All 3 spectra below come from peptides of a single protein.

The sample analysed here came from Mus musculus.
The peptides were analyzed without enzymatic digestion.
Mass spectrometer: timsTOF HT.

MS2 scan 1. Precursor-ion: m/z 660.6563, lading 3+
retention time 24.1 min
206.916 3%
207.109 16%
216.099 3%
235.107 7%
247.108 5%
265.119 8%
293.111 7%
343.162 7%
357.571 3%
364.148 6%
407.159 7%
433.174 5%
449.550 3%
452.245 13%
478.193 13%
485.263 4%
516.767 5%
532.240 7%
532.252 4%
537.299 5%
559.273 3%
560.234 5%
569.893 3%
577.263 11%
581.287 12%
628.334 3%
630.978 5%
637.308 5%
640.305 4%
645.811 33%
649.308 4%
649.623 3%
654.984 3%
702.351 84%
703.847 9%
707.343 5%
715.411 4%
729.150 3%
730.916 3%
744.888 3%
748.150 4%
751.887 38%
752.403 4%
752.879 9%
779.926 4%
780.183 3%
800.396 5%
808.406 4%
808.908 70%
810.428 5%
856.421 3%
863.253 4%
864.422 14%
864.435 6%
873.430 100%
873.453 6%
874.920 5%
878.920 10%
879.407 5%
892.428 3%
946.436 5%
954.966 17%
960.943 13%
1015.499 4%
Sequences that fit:
#1 AYENVLEEEGRVRSTPM - near certain
Assignments:
mz,ion
235.11,b2
247.11,y2
265.12,internal-YE-CO
293.11,internal-YE
343.16,internal-ENV
364.15,b3
407.16,internal-YEN
452.25,y8 2+
478.19,b4
516.77,y9 2+
560.23,b5-NH3
577.26,b5
581.29,y10 2+
654.98,p-NH3 3+
702.35,y12 2+
751.89,y13 2+
800.40,y14-NH3 2+
808.91,y14 2+
864.42,y15-H2O 2+
873.43,y15 2+
946.44,y16-NH3 2+
954.97,y16 2+
1015.50,y9-NH3

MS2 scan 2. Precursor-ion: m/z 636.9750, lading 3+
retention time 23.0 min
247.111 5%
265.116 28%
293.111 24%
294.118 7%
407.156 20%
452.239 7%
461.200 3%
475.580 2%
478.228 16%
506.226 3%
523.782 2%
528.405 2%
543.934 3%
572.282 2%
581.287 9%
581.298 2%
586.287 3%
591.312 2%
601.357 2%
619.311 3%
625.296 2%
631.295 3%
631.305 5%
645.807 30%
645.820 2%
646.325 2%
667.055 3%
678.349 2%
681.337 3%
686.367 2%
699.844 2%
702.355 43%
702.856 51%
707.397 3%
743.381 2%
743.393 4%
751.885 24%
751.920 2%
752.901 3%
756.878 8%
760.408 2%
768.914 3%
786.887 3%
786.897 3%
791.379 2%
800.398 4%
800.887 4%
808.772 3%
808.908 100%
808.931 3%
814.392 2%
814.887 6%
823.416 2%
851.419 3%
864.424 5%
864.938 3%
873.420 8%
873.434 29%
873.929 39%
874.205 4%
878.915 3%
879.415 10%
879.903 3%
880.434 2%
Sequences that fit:
#1 YENVLEEEGRVRSTPM - near certain
Assignments:
mz,ion
247.11,y2
265.12,a2
293.11,b2
407.16,b3
452.24,y8 2+
478.23,a4
506.23,b4
572.28,y10-H2O 2+
581.29,y10 2+
591.31,a5
619.31,b5
631.31,p-NH3 3+
645.81,y11 2+
702.36,y12 2+
702.86,y12 2+ 13C
743.38,y13-NH3 2+
751.89,y13 2+
800.40,y14-NH3 2+
808.91,y14 2+
864.42,y15-H2O 2+
873.43,y15 2+
873.93,y15 2+ 13C
880.43,b15 2+

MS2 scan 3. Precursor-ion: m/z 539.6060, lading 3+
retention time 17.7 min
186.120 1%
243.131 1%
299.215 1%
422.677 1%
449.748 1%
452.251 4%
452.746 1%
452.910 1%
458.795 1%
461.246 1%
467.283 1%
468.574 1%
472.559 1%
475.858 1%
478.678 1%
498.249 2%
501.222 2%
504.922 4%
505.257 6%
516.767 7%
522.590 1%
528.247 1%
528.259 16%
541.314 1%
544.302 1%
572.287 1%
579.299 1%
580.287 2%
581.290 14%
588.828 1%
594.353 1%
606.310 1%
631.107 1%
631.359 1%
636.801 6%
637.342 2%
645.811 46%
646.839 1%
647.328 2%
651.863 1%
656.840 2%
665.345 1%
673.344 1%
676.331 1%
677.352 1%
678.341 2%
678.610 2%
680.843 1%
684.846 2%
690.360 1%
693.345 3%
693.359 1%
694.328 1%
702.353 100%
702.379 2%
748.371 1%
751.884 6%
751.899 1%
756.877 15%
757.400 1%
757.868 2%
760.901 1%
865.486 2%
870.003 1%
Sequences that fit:
#1 NVLEEEGRVRSTPM - near certain
Assignments:
mz,ion
452.25,y8 2+
468.57,y12 3+
501.22,internal-LEEE
505.26,b9-NH3 2+
516.77,y9 2+
572.29,y10-H2O 2+
581.29,y10 2+
636.80,y11-H2O 2+
645.81,y11 2+
673.34,y6-NH3
677.35,b12-NH3 2+
690.36,y6
693.35,y12-H2O 2+
702.35,y12 2+
751.88,y13 2+

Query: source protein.
PDZK1-interacting protein 1 (Pdzk1ip1, Q9CQH0).

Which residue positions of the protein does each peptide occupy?
AYENVLEEEGRVRSTPM (98-114), YENVLEEEGRVRSTPM (99-114), NVLEEEGRVRSTPM (101-114).

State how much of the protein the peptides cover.
Coverage = 17/114 residues = 15%.